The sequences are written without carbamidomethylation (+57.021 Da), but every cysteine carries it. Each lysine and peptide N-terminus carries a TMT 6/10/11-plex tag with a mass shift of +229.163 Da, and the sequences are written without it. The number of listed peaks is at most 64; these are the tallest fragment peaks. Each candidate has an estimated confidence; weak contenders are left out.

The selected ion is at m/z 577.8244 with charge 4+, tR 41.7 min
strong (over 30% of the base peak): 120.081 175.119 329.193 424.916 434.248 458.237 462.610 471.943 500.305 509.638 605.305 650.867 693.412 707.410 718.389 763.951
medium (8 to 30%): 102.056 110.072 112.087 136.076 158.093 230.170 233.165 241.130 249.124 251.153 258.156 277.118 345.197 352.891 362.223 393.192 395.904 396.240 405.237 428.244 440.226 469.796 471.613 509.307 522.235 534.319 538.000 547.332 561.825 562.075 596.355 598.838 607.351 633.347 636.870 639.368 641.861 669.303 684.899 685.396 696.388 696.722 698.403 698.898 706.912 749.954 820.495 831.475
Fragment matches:
y1	175.119
y3	393.192
y4	522.235
y5	669.303
b1	345.197
b2++	251.153
b5+++	362.223
b6++	607.351
b6+++	405.237
b7++	650.867
b7+++	434.248
b8++	707.410
b8+++	471.943
b9++	763.951
b9+++	509.638
b10++	820.495
b10+++	547.332
b11+++	596.355
b12+++	639.368
y1-NH3	158.093
y2-CH4SO	258.156
y3-CH4SO	329.193
y4-CH4SO	458.237
y5-CH4SO	605.305
y6-CH4SO	718.389
y7-CH4SO	831.475
b4-NH3++	469.796
b5-NH3++	534.319
b6-NH3++	598.838
b7-H2O++	641.861
b8-H2O++	698.403
b8-NH3++	698.898
precursor-CH4SO++++	561.825
int. FE-CO	249.124
int. FE	277.118
Imm-E	102.056
Imm-R-NH3	112.087
Imm-F	120.081
intact tag	230.170
precursor-CH4SO++++ M+1	562.075
Peptide call: DRPKEESLLLFEAM(+15.99)R [99%]
Mods: oxidation on M14; Calculated mass: 2307.2662 Da; Bond coverage: 11 of 14; Species: Mus musculus; Residues the ladder does not order: P3-E5, A13-M14

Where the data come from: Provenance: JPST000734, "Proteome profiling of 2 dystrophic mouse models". Species: Mus musculus. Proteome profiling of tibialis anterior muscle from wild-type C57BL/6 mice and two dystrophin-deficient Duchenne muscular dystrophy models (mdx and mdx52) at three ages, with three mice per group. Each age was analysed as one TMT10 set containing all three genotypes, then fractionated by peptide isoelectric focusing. Recorded for this sample: strain: C57BL/6 background; material: tibialis anterior muscle; health: mixed: healthy and Duchenne muscular dystrophy models; time: 16 weeks of age; multiplexed genotypes: wild type, mdx, mdx52 (3 mice each); fraction: IEF fraction 71. Proteolysis was carried out with trypsin. Instrument: Q Exactive, HCD.